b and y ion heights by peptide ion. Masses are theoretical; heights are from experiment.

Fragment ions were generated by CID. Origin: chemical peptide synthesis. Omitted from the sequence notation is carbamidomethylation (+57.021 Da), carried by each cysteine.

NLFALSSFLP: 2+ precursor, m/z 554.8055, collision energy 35
228.134 5 b2
229.155 4 y2
375.203 6 b3
376.223 2 y3
446.240 3 b4
463.255 1 y4
663.371 4 y6
733.388 2 b7
734.408 14 y7
880.456 10 b8
881.477 15 y8
993.540 100 b9
994.561 35 y9

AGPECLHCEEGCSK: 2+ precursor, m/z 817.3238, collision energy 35
234.145 2 y2
355.161 3 b4
383.171 1 b7(2+)
394.175 3 y3
435.160 1 y7(2+)
451.197 21 y4
463.186 1 b8(2+)
503.689 2 y8(2+)
515.192 4 b5
560.232 1 y9(2+)
580.240 16 y5
592.229 2 b10(2+)
620.740 2 b11(2+)
628.276 9 b6
640.247 16 y10(2+)
704.768 1 y11(2+)
709.282 15 y6
744.271 9 b13(2+)
753.294 100 y12(2+)
765.335 41 b7
781.805 29 y13(2+)
869.313 53 y7
925.365 11 b8
1006.372 73 y8
1054.408 18 b9
1119.456 24 y9
1183.451 30 b10
1240.472 8 b11
1279.486 21 y10
1400.503 12 b12
1408.529 5 y11
1487.535 4 b13
1505.582 3 y12

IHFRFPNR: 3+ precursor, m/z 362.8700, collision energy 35
145.085 1 y2(2+)
175.119 1 y1
193.611 1 y3(2+)
251.150 19 b2
267.145 1 y4(2+)
277.664 1 b4(2+)
289.162 1 y2
345.196 2 y5(2+)
351.198 7 b5(2+)
386.215 2 y3
398.219 1 b3
399.724 1 b6(2+)
418.730 100 y6(2+)
456.746 1 b7(2+)
487.259 24 y7(2+)
533.283 1 y4
554.320 1 b4
689.384 1 y5
701.388 1 b5

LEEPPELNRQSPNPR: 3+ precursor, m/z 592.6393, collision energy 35
175.119 1 y1
242.137 1 y4(2+)
243.134 16 b2
272.172 1 y2
285.653 1 y5(2+)
349.683 1 y6(2+)
372.177 9 b3
386.215 1 y3
427.733 1 y7(2+)
469.229 34 b4
483.267 3 y4
484.755 3 y8(2+)
539.780 1 b9(2+)
541.297 3 y9(2+)
566.282 1 b5
570.299 1 y5
603.809 1 b10(2+)
605.818 1 y10(2+)
647.325 1 b11(2+)
654.344 5 y11(2+)
695.325 1 b6
698.358 1 y6
702.871 55 y12(2+)
752.873 1 b13(2+)
767.392 100 y13(2+)
808.409 1 b7
831.913 8 y14(2+)
854.459 1 y7
922.452 1 b8
968.502 1 y8
1081.586 1 y9
1206.611 1 b10

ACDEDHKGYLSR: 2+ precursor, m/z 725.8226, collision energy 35
232.075 4 b2
262.151 6 y2
347.102 7 b3
362.211 1 y6(2+)
375.235 10 y3
430.741 20 y7(2+)
457.177 1 b8(2+)
476.145 4 b4
488.254 2 y8(2+)
538.298 13 y4
538.709 13 b9(2+)
552.775 16 y9(2+)
591.172 25 b5
595.251 100 b10(2+)
595.320 100 y5
610.289 21 y10(2+)
638.767 1 b11(2+)
690.304 15 y11(2+)
723.415 1 y6
728.230 4 b6
856.325 43 b7
860.474 96 y7
913.347 5 b8
975.501 18 y8
1076.410 9 b9
1104.543 6 y9
1189.494 7 b10
1219.570 11 y10
1276.526 5 b11
1379.601 1 y11

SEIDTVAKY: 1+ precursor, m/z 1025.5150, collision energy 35
310.176 12 y2
330.166 27 b3
381.213 59 y3
445.193 49 b4
480.282 27 y4
546.241 49 b5
581.329 96 y5
645.309 83 b6
696.356 31 y6
716.346 100 b7
809.440 72 y7
844.441 32 b8
938.483 1 y8

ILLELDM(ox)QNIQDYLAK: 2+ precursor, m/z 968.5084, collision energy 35
331.234 15 y3
340.259 5 b3
469.302 20 b4
494.297 21 y4
546.788 2 y9(2+)
582.386 13 b5
609.324 54 y5
620.306 4 y10(2+)
677.819 3 y11(2+)
697.413 12 b6
734.361 8 y12(2+)
737.383 70 y6
798.882 25 y13(2+)
844.448 16 b7
850.467 26 y7
855.424 67 y14(2+)
911.966 12 y15(2+)
972.507 1 b8
1086.550 19 b9
1092.568 30 y9
1199.634 63 b10
1239.604 50 y10
1327.693 27 b11
1354.631 100 y11
1442.720 27 b12
1467.715 60 y12
1596.757 19 y13
1605.783 19 b13
1709.841 7 y14
1718.867 28 b14
1789.904 15 b15

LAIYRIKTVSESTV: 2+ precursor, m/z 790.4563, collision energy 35
298.213 4 b3
306.166 4 y3
435.209 20 y4
461.276 1 b4
480.305 2 b8(2+)
482.271 1 y9(2+)
522.241 12 y5
529.840 3 b9(2+)
560.322 1 y10(2+)
573.356 3 b10(2+)
617.377 30 b5
621.309 7 y6
637.877 16 b11(2+)
641.854 6 y11(2+)
681.393 13 b12(2+)
698.396 16 y12(2+)
722.357 25 y7
730.461 34 b6
731.917 25 b13(2+)
733.914 11 y13(2+)
850.452 11 y8
858.556 100 b7
959.604 17 b8
963.536 8 y9
1058.672 94 b9
1119.637 5 y10
1145.704 12 b10
1274.747 12 b11
1282.700 6 y11
1361.779 2 b12
1395.784 3 y12
1462.826 1 b13
1466.821 1 y13

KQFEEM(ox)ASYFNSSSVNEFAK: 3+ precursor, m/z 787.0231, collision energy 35
257.161 1 b2
267.140 5 b4(2+)
354.190 1 y6(2+)
365.218 7 y3
404.229 1 b3
405.179 2 b6(2+)
440.697 1 b7(2+)
441.222 2 y8(2+)
484.213 4 b8(2+)
484.738 4 y9(2+)
494.261 5 y4
533.272 13 b4
541.759 5 y10(2+)
565.745 9 b9(2+)
608.304 29 y5
615.293 100 y11(2+)
639.279 28 b10(2+)
662.314 3 b5
696.300 20 b11(2+)
696.825 17 y12(2+)
707.372 15 y6
739.816 48 b12(2+)
740.341 48 y13(2+)
775.860 72 y14(2+)
794.404 19 y7
809.350 8 b6
826.849 8 b14(2+)
849.377 2 y15(2+)
876.383 8 b15(2+)
880.387 6 b7
881.436 40 y8
933.404 15 b16(2+)
967.419 13 b8
968.468 33 y9
978.420 1 y17(2+)
997.925 15 b17(2+)
1051.954 3 y18(2+)
1071.460 3 b18(2+)
1082.511 21 y10
1106.978 27 b19(2+)
1115.984 2 y19(2+)
1130.482 18 b9
1229.580 7 y11
1277.551 7 b10
1391.594 2 b11
1392.643 3 y12
1478.626 1 b12
1479.675 1 y13

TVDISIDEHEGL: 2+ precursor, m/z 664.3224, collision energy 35
189.123 1 y2
201.123 11 b2
316.150 31 b3
318.166 1 y3
350.151 1 y6(2+)
429.234 16 b4
450.209 1 y8(2+)
455.225 9 y4
505.743 1 b9(2+)
506.751 1 y9(2+)
516.266 9 b5
564.264 7 y10(2+)
570.264 4 b10(2+)
584.267 13 y5
598.775 12 b11(2+)
613.799 2 y11(2+)
629.350 7 b6
699.294 44 y6
744.377 6 b7
812.378 30 y7
873.420 3 b8
899.411 100 y8
1010.479 6 b9
1012.495 18 y9
1127.521 83 y10
1139.521 3 b10
1196.543 3 b11
1226.590 1 y11

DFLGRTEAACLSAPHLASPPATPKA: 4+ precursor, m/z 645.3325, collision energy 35
218.150 1 y2
244.147 1 y5(2+)
263.103 9 b2
292.674 1 y6(2+)
295.158 1 b5(2+)
315.203 3 y3
341.200 6 y7(2+)
376.187 4 b3
384.716 1 y8(2+)
396.224 1 y12(3+)
410.203 2 b7(2+)
416.250 2 y4
420.235 1 y9(2+)
433.208 2 b4
445.722 6 b8(2+)
481.241 18 b9(2+)
486.609 2 y15(3+)
487.287 4 y5
539.952 22 y16(3+)
542.928 5 b15(3+)
545.306 7 y11(2+)
561.256 18 b10(2+)
563.631 8 y17(3+)
584.340 9 y6
587.310 13 y18(3+)
589.309 6 b5
593.833 12 y12(2+)
604.302 10 b17(3+)
617.798 25 b11(2+)
629.351 22 y13(2+)
630.324 10 y19(3+)
633.312 9 b18(3+)
661.314 8 b12(2+)
665.663 3 b19(3+)
672.867 67 y14(2+)
681.393 4 y7
690.357 2 b6
696.832 6 b13(2+)
698.014 3 b20(3+)
716.041 3 y21(3+)
721.693 3 b21(3+)
729.409 54 y15(2+)
735.048 73 y22(3+)
745.359 3 b14(2+)
755.376 3 b22(3+)
768.425 8 y8
772.742 100 y23(3+)
787.727 4 b23(3+)
809.424 38 y16(2+)
813.888 2 b15(2+)
819.400 6 b7
821.765 1 y24(3+)
830.425 8 b24(3+)
839.462 4 y9
844.943 13 y17(2+)
870.430 1 b16(2+)
880.462 11 y18(2+)
890.437 7 b8
905.949 2 b17(2+)
949.465 7 b18(2+)
952.546 1 y10
961.474 7 b9
995.507 1 y20(2+)
997.991 1 b19(2+)
1046.518 1 b20(2+)
1073.557 2 y21(2+)
1089.605 1 y11
1121.504 4 b10
1132.560 1 b22(2+)
1158.610 1 y23(2+)
1186.658 1 y12

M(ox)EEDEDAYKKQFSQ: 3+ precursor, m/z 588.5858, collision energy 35
234.108 2 y2
277.085 5 b2
319.169 1 y5(2+)
381.177 1 y3
383.216 3 y6(2+)
406.128 4 b3
464.748 5 y7(2+)
500.267 34 y8(2+)
509.235 1 y4
521.155 4 b4
557.780 16 y9(2+)
564.214 1 b9(2+)
622.301 16 y10(2+)
628.261 1 b10(2+)
637.330 4 y5
650.197 2 b5
679.815 31 y11(2+)
692.290 1 b11(2+)
744.336 100 y12(2+)
765.224 10 b6
765.425 10 y6
808.857 29 y13(2+)
809.341 29 b13(2+)
836.261 1 b7
928.489 1 y7
999.325 1 b8
999.526 1 y8
1127.420 1 b9
1255.515 1 b10